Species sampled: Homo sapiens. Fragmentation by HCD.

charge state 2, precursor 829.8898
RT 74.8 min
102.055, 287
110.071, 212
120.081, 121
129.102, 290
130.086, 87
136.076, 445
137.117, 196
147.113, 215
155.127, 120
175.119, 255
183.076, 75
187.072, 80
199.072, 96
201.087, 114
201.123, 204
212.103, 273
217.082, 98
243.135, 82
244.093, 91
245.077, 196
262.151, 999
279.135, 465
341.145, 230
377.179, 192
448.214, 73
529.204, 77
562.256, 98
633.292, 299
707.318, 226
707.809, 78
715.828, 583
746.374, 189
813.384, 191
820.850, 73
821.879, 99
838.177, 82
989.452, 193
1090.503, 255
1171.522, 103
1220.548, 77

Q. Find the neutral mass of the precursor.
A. Computed: 1657.765 Da. Method: (m/z − 1.00728) × 2.

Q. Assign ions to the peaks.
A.
- y1, 175.119
- y2, 262.151
- y3, 377.179
- y4, 448.214
- y5, 562.256
- y6, 633.292
- y7, 746.374
- y9, 989.452
- y10, 1090.503
- y13^2, 715.828
- y13-17^2, 707.318
- a2, 201.123
- int AN[+0.9840], 187.072
- int PN, 212.103
- int EI, 243.135
- int NE, 244.093
- int PNE, 341.145
- immonium E, 102.055

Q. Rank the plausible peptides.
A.
#1 LDPNETNEIANAN[+0.9840]SR (confident, 99%)

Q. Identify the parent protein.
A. Large ribosomal subunit protein eL19 (RPL19, P84098), residues 24 to 38.

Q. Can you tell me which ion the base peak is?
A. The peak at m/z 262.151 is the ion y2, which here means the last 2 residues (SR), charge 1+.

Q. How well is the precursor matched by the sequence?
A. Against the calculated m/z of 829.8845, the error is +6.4 ppm.

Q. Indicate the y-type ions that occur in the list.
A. y1, y2, y3, y4, y5, y6, y7, y9, y10 and y13.